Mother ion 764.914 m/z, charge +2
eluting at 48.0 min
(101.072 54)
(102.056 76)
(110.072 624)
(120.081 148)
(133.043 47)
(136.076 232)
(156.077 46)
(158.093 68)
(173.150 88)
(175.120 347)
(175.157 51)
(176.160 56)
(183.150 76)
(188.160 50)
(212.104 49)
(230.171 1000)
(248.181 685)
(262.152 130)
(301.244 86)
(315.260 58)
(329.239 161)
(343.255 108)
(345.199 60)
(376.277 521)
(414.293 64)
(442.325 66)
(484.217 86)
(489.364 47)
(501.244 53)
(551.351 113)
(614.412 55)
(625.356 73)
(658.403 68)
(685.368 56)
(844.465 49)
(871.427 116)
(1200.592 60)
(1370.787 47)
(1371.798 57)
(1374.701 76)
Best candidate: (tmt)-VLTDGELAPNDR
Assignment confidence: almost certain
Mods: a TMT 6/10/11-plex tag on the N-terminus | Calculated monoisotopic mass: 1527.8096 Da | Bonds covered: 6 of 11 | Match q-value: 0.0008 | Taxon: Oreochromis niloticus
Annotated peaks: 102.06: immonium E, 158.09: y(1)-NH3, 175.12: y(1), 230.17: intact tag, 301.24: a(1), 329.24: b(1), 442.33: b(2), 484.22: y(4)-NH3, 501.24: y(4), 658.40: b(4), 685.37: y(6), 844.47: b(6), 871.43: y(8), 1200.59: y(11)

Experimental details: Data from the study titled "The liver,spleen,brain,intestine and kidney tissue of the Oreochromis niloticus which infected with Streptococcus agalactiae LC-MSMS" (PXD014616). The sample analysed here came from Oreochromis niloticus niloticus. The proteins had been digested by trypsin. The instrument in this experiment was Q Exactive; ions were fragmented by HCD.